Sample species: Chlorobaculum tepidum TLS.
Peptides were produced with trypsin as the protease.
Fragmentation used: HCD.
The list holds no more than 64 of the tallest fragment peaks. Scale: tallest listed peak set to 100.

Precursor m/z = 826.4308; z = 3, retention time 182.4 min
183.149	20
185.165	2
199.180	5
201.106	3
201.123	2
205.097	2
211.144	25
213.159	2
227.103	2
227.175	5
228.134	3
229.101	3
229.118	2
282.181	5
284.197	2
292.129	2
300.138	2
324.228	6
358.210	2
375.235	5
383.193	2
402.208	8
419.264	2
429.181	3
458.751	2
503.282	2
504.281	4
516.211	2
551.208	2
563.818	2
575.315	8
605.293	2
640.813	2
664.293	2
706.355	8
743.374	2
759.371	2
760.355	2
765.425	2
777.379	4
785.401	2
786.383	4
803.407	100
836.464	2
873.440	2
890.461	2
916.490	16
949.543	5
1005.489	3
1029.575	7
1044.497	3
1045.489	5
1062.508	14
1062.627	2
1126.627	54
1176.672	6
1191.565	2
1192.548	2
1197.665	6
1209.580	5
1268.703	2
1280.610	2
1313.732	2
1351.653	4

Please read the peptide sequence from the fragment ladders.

Converting the precursor at m/z 826.4308 (3+) to neutral mass gives 2476.271 Da.

y series read C-terminus first; origin at water plus a proton (19.018):
y? 375.235: +356.217 = an open gap
y? 504.281: +129.046 = E
y? 575.315: +71.034 = A
y? 706.355: +131.040 = M
y? 803.407: +97.052 = P
y? 916.490: +113.083 = L/I
y? 1029.575: +113.085 = L/I
y? 1126.627: +97.052 = P
y? 1197.665: +71.038 = A
y? 1268.703: +71.038 = A
From the last y ion up to MH+: 1208.57 = an open gap

b series (read from the N-terminus; start 1.007, a proton):
b2 227.175: +226.168 = possibly L/I + L/I
b3 284.197: +57.022 = G
b? 777.379: +493.182 = an open gap
b? 890.461: +113.082 = L/I
b? 1005.489: +115.028 = D
b? 1062.508: +57.019 = G
b? 1209.580: +147.072 = F
b? 1280.610: +71.030 = A
b? 1351.653: +71.043 = A

Result: [226.168]G[493.182]LDGFAAPLLPMAE[356.217], incomplete where a mass is shown. L stands for leucine or isoleucine, which have the same mass.

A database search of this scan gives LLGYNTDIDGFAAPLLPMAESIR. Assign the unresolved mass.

- LL: calculated 226.168, observed 226.168
- YNTD: calculated 493.181, observed 493.182
- SIR: calculated 356.217, observed 356.217
Its calculated mass is 2476.267 Da, and the precursor gives 2476.271.

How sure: firm, 99%
Matched peaks: {"375.235": "y(3)", "504.281": "y(4)", "575.315": "y(5)", "706.355": "y(6)", "803.407": "y(7)", "402.208": "y(7)^2", "916.490": "y(8)", "458.751": "y(8)^2", "1029.575": "y(9)", "1126.627": "y(10)", "563.818": "y(10)^2", "1197.665": "y(11)", "1268.703": "y(12)", "227.175": "b(2)", "284.197": "b(3)", "777.379": "b(7)", "890.461": "b(8)", "1005.489": "b(9)", "1062.508": "b(10)", "1209.580": "b(11)", "1280.610": "b(12)", "1351.653": "b(13)", "358.210": "y(3)-17", "785.401": "y(7)-18", "786.383": "y(7)-17", "759.371": "b(7)-18", "760.355": "b(7)-17", "873.440": "b(8)-17", "1044.497": "b(10)-18", "1045.489": "b(10)-17", "1191.565": "b(11)-18", "1192.548": "b(11)-17", "199.180": "a(2)", "183.149": "int. PL-28", "201.106": "int. PM-28", "201.123": "int. SI", "205.097": "int. GF", "211.144": "int. PL", "229.101": "int. PM", "229.118": "int. DI", "282.181": "int. APL", "300.138": "int. PMA", "324.228": "int. PLL", "429.181": "int. PMAE", "516.211": "int. PMAES"}